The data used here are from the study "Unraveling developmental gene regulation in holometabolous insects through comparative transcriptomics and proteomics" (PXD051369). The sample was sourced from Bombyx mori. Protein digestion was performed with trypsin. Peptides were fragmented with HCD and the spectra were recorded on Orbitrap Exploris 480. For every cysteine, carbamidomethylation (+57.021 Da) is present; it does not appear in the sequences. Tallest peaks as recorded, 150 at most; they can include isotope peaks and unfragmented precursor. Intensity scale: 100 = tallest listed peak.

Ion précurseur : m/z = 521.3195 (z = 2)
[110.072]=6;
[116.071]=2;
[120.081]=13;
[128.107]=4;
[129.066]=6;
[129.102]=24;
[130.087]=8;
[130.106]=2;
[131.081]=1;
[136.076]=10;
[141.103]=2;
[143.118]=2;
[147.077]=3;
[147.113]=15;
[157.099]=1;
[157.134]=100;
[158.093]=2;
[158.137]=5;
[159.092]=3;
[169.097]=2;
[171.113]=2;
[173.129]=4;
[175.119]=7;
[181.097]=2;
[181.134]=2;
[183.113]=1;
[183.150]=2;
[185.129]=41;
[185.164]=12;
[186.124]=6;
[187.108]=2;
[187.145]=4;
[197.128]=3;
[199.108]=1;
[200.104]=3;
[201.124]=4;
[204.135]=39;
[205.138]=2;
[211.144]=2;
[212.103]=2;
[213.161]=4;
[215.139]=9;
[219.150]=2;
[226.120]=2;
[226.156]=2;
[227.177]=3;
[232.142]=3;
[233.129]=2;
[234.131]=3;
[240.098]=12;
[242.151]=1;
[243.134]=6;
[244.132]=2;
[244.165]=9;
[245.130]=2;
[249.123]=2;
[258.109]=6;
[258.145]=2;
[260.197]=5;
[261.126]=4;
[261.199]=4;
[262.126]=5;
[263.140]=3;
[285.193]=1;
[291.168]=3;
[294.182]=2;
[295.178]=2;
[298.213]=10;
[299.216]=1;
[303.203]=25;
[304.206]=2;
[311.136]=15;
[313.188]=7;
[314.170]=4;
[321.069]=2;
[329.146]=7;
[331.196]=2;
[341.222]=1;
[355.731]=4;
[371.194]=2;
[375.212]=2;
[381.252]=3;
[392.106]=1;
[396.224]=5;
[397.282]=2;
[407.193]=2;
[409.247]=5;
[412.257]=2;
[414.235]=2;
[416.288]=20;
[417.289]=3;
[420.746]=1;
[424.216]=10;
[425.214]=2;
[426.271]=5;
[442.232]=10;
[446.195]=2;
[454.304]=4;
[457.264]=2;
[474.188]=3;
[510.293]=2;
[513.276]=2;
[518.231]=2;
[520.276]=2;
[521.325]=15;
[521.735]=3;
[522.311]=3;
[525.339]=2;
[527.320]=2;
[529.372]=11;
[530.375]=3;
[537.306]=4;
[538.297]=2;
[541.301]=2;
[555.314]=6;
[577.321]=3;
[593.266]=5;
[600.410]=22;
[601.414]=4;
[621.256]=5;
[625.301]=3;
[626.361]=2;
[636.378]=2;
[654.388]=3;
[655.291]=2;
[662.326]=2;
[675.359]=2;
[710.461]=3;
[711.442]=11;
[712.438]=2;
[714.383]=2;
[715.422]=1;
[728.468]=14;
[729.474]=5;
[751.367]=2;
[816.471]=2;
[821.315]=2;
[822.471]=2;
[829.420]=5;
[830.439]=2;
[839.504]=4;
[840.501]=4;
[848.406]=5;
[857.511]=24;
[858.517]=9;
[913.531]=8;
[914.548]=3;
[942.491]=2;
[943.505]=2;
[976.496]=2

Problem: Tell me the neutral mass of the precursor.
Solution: Using (m/z − 1.00728) × 2, the mass is 1040.624 Da.

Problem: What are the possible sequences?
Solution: ALEQALLVGK (0.99)

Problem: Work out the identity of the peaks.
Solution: 129.102: y1-H2O; 130.087: y1-NH3; 130.106: y1-H2O iso1; 147.113: y1; 157.099: int(VG); 157.134: a2; 158.137: a2 iso1; 185.129: b2; 185.164: int(LV-CO); 186.124: y2-H2O; 187.108: y2-NH3; 200.104: int(QA); 204.135: y2; 205.138: y2 iso1; 213.161: int(LV); 215.139: int(LE-CO); 227.177: int(LL); 240.098: int(EQ-H2O); 243.134: int(LE); 258.109: int(EQ); 285.193: y3-H2O; 298.213: int(ALL); 299.216: int(ALL) iso1; 303.203: y3; 304.206: y3 iso1; 311.136: int(EQA-H2O); 313.188: int(QAL); 314.170: b3; 329.146: int(EQA); 371.194: int(LEQ); 397.282: int(ALLV); 414.235: a4; 416.288: y4; 417.289: y4 iso1; 420.746: y8-NH3 2+; 424.216: b4-H2O; 426.271: int(QALL); 442.232: b4; 529.372: y5; 530.375: y5 iso1; 600.410: y6; 601.414: y6 iso1; 711.442: y7-NH3; 728.468: y7; 729.474: y7 iso1; 839.504: y8-H2O; 840.501: y8-H2O iso1; 857.511: y8; 858.517: y8 iso1

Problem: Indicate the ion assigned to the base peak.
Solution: That's a2 at m/z 157.134, in other words the first 2 residues (AL), charge 1+, minus CO.

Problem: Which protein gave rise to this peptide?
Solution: Gamma-soluble NSF attachment protein (A0A8R1WPC6), residues 76 to 85.

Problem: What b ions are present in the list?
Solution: b2, b3 and b4.

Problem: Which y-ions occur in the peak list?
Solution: y1, y2, y3, y4, y5, y6, y7 and y8.